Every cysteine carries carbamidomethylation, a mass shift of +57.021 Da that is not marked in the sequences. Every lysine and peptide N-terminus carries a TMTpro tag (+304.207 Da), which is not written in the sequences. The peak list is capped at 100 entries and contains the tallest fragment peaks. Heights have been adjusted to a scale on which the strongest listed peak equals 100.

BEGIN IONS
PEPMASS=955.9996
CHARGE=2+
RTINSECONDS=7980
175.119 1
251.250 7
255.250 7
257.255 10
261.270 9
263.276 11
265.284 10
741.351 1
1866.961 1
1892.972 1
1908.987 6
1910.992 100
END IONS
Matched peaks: {"175.119": "y1", "741.351": "b3", "1910.992": "prec"}
Matches:
1. EFCPTILQQLDSR [tentative, 60%]
Neutral mass: 1909.985 Da

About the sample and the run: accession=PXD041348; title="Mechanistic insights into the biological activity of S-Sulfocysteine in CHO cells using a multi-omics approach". The material is from Cricetulus griseus. Conditions of this sample: run type: fraction series; strain: CHO-K1 GS; material: cells; extract: tryptic peptides, high pH reversed-phase fraction; fraction: fraction 3. Peptides were generated by digestion with trypsin. The peptides were measured on timsTOF Pro.